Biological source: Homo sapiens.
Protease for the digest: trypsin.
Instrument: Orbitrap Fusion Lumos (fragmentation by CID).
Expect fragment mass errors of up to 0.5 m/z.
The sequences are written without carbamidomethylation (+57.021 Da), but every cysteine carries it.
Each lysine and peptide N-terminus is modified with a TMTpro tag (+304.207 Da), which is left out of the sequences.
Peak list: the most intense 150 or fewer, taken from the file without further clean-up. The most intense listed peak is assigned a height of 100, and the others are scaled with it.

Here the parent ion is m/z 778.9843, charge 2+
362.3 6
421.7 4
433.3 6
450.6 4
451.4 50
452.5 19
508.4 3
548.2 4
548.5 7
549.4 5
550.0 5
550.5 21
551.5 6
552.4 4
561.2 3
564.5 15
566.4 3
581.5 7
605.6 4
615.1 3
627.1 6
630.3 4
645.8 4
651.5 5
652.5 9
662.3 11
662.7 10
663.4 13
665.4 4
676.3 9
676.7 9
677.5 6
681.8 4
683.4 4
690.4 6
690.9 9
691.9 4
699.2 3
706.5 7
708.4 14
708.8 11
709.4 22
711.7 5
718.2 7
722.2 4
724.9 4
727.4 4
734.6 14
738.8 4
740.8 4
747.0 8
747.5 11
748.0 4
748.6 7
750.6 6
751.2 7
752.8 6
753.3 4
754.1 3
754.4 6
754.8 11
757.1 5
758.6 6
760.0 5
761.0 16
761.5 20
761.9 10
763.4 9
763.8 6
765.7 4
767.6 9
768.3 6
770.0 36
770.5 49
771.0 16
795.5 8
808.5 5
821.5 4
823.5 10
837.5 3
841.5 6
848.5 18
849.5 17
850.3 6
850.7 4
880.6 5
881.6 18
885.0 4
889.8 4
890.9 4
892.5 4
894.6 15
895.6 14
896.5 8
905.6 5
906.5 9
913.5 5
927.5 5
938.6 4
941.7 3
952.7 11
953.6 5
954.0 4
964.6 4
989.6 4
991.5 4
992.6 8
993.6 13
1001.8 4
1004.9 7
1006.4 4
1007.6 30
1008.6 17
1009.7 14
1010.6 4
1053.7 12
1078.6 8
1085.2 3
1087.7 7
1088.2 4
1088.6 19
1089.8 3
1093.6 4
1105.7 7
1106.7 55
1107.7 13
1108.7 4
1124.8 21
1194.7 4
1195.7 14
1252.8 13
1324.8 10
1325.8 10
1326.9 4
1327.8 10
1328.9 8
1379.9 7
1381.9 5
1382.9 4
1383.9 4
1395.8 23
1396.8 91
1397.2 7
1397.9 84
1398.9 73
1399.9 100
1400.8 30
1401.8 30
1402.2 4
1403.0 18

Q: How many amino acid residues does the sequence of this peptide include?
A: The peptide is 9 residues long.

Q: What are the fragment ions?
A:
y1 451.4
y1 isotope 452.5
y2 564.5
b4 676.3
y4 734.6
parent-18^2+ 770.0
b5 823.5
b6 880.6
y5 881.6
y6 952.7
y6 isotope 953.6
b7 993.6
y7 1053.7
b8-18 1088.6
b8 1106.7
b8 isotope 1107.7
y8 1124.8

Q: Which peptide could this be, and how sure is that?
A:
1. QATAFGLLK, very high

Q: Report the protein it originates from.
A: Small subunit processome component 20 homolog (UTP20, O75691), residues 2221 to 2229.